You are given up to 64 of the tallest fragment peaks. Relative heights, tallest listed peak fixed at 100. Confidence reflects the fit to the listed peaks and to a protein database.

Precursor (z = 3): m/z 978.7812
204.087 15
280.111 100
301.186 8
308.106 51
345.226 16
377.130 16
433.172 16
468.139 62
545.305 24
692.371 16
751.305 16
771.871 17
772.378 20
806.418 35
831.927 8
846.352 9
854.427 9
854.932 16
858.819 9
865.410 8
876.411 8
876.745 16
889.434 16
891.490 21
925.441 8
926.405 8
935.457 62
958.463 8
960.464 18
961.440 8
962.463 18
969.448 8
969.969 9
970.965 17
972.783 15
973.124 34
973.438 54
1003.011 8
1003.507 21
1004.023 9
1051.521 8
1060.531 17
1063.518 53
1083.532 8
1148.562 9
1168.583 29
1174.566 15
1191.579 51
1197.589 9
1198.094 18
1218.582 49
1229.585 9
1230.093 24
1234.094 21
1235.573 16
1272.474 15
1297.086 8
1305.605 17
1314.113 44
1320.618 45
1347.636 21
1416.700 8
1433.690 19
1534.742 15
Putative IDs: {"C[Carbamidomethyl]FC[Carbamidomethyl]MTDDKVDKTLEQQENFAEVAR": 0.90}
Modified residues: carbamidomethylation on C1 and carbamidomethylation on C3
Elemental formula: C122H192N34O44S3
Precursor mass error: +7.6 ppm
Intensity explained: 62%
Cleavages seen: 17 of 23
Protein: Ankyrin-2 (ANK2, Q01484)
Measured neutral mass: 2933.322 Da
Order taken from the database: C1-F2, T5-D6, K8-V9, A20-E21, V22-R24
Peak annotations: 345.226 -> y3+ | 545.305 -> y5+ | 692.371 -> y6+ | 806.418 -> y7+ | 935.457 -> y8+ | 1063.518 -> y9+ | 1191.579 -> y10+ | 1320.618 -> y11+ | 1433.690 -> y12+ | 1534.742 -> y13+ | 831.927 -> y14++ | 889.434 -> y15++ | 1003.011 -> y17++ | 1060.531 -> y18++ | 1168.583 -> y20++ | 1234.094 -> y21++ | 1314.113 -> y22++ | 876.411 -> y22+++ | 308.106 -> b2+ | 468.139 -> b3+ | 1272.474 -> b10+ | 751.305 -> b12++ | 1174.566 -> y10-NH3+ | 1416.700 -> y12-NH3+ | 1051.521 -> y18-H2O++ | 1305.605 -> y22-NH3++ | 280.111 -> a2+ | 972.783 -> precursor-H2O+++ | 876.745 -> y22+++ iso1 | 973.124 -> precursor-H2O+++ iso1

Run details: Species in the dataset: Homo sapiens and Mus musculus. Recorded for this sample: strain: hiPSC-derived induced neurons; material: induced neurons; time: 3 weeks; extract: postsynaptic density fraction. Proteins were digested with trypsin. Acquisition details: instrument Q Exactive, fragmentation HCD.